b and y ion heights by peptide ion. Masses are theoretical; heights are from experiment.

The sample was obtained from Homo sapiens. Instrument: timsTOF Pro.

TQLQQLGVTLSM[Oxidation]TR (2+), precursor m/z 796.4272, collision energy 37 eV
230.114|70% b2+
471.256|64% b4+
599.315|27% b5+
712.399|100% b6+
724.366|38% y6+
823.434|43% y7+
868.489|68% b8+
880.456|69% y8+
993.540|20% y9+
1121.598|50% y10+

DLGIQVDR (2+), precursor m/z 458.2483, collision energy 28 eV
229.118|11% b2+
286.140|8% b3+
290.146|12% y2+
389.214|35% y3+
517.273|100% y4+
527.282|9% b5+
630.357|15% y5+
687.378|86% y6+
800.462|9% y7+

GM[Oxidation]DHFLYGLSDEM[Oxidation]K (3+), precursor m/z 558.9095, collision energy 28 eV
294.148|42% y2+
313.129|8% y5++
423.191|10% y3+
457.150|35% b4+
538.218|31% y4+
604.218|43% b5+
625.250|78% y5+
626.769|42% b11++
717.302|100% b6+
738.334|19% y6+
795.355|31% y7+
880.366|47% b7+
937.387|20% b8+
958.419|9% y8+
1050.471|17% b9+

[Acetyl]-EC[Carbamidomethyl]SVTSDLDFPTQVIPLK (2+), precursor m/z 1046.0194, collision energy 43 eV
332.091|67% b2+
357.250|88% y3+
419.123|100% b3+
470.334|54% y4+
518.192|37% b4+
569.402|51% y5+
619.239|62% b5+
798.508|8% y7+
821.298|34% b7+
895.561|61% y8+
1042.630|53% y9+
1049.409|63% b9+
1157.656|32% y10+
1196.478|36% b10+
1270.741|31% y11+
1385.767|10% y12+
1472.800|19% y13+

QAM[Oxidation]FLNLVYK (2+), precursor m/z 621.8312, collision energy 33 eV
200.103|36% b2+
310.176|53% y2+
409.245|100% y3+
522.329|54% y4+
636.372|43% y5+
721.334|39% b6+
749.456|62% y6+
896.524|78% y7+
933.486|10% b8+
1043.559|38% y8+
1114.597|48% y9+

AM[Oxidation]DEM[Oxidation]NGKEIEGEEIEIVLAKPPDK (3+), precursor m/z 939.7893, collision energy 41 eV
334.107|45% b3+
359.193|34% y3+
455.176|24% b8++
456.245|45% y4+
490.811|41% y9++
576.239|54% b10++
584.340|91% y5+
610.185|27% b5+
640.760|48% b11++
655.377|58% y6+
733.792|22% b13++
768.461|36% y7+
798.314|100% b14++
833.949|45% y15++
854.856|11% b15++
867.530|80% y8+
890.491|42% y16++
909.344|10% b8+
919.377|58% b16++
975.919|9% b17++
980.614|25% y9+
1025.453|55% b18++
1038.387|10% b9+
1047.570|35% y19++
1081.995|68% b19++
1109.656|50% y10+
1117.514|20% b20++
1151.471|32% b10+
1181.561|44% b21++
1222.741|29% y11+
1278.614|17% b23++
1280.513|8% b11+
1300.144|9% y23++
1595.620|42% b14+

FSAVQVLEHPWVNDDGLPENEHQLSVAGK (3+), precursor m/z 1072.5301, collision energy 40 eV
461.272|23% y5+
533.272|20% b5+
574.356|21% y6+
606.304|32% y11++
632.340|66% b6+
654.831|88% y12++
702.414|48% y7+
739.884|28% y14++
797.397|100% y15++
911.932|69% y17++
1054.506|45% y19++
1103.032|41% y20++
1108.579|45% b10+
1171.562|42% y21++
1292.625|42% y23++
1308.654|36% y12+
1342.159|61% y24++

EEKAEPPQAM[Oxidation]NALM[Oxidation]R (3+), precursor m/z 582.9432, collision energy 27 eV
259.092|48% b2+
322.154|39% y2+
342.664|100% b6++
384.181|56% y6++
435.238|41% y3+
455.219|64% b8++
458.225|53% b4+
490.738|96% b9++
506.276|87% y4+
580.781|39% y10++
587.267|54% b5+
620.318|59% y5+
656.796|62% b12++
684.320|80% b6+
767.354|52% y6+
781.373|27% b7+
809.390|41% y14++
838.391|39% y7+
966.450|28% y8+
1063.502|72% y9+

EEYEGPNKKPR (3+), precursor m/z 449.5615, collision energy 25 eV
259.092|9% b2+
272.172|38% y2+
321.706|38% y5++
370.232|28% y6++
398.743|100% y7++
400.267|32% y3+
463.264|32% y8++
528.362|29% y4+
544.796|55% y9++
586.783|8% b10++
609.317|18% y10++
642.405|13% y5+
739.457|16% y6+
796.479|12% y7+
925.521|4% y8+
1088.585|13% y9+

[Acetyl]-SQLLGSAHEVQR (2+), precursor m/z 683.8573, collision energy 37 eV
258.108|96% b2+
303.178|98% y2+
371.193|87% b3+
402.246|51% y3+
484.277|55% b4+
531.289|100% y4+
668.347|99% y5+
739.385|87% y6+
826.417|65% y7+
836.426|13% b8+
883.438|86% y8+
965.469|12% b9+
996.522|55% y9+
1064.537|27% b10+
1109.606|84% y10+

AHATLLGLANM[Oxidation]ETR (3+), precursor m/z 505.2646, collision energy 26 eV
276.167|96% y2+
280.140|49% b3+
369.166|100% y6++
381.188|65% b4+
405.209|42% y3+
425.708|77% y7++
494.272|48% b5+
552.245|39% y4+
607.356|34% b6+
664.378|70% b7+
666.288|68% y5+
737.325|29% y6+
777.462|37% b8+
848.499|49% b9+
962.542|54% b10+